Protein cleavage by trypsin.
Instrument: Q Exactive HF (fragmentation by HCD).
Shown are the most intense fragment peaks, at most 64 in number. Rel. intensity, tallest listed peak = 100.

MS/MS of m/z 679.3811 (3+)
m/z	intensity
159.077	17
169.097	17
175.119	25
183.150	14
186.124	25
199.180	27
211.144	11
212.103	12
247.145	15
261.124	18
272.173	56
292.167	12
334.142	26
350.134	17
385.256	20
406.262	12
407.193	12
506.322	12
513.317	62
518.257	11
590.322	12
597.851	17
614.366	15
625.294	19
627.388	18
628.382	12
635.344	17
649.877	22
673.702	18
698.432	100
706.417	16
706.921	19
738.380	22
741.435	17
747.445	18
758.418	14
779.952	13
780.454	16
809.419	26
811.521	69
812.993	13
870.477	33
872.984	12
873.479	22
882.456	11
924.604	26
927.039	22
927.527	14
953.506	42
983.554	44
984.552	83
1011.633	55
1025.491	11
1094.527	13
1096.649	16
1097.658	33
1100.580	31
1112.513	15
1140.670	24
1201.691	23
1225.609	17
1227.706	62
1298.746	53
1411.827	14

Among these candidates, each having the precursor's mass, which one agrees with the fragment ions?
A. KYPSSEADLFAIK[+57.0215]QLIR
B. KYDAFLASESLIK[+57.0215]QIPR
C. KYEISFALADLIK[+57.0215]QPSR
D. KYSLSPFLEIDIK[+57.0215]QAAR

(B)

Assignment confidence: 90%
Ion assignments:
y1	175.12
y2	272.17
y3	385.26
y4	513.32
y5	698.43
y6	811.52
y6^2	406.26
y7	924.60
y8	1011.63
y8^2	506.32
y9	1140.67
y10	1227.71
y11	1298.75
y11^2	649.88
y12	1411.83
y12^2	706.42
y13^2	779.95
y15^2	872.98
b2	292.17
b3	407.19
b5	625.29
b6	738.38
b7	809.42
b9	1025.49
b10	1112.51
b11	1225.61
b10-18	1094.53
precursor-17^3	673.70
internal-AS	159.08
internal-IP-28	183.15
internal-IP	211.14
internal-DAF	334.14
internal-YDA	350.13
y12^2 M+1	706.92
y13^2 M+1	780.45
y15^2 M+1	873.48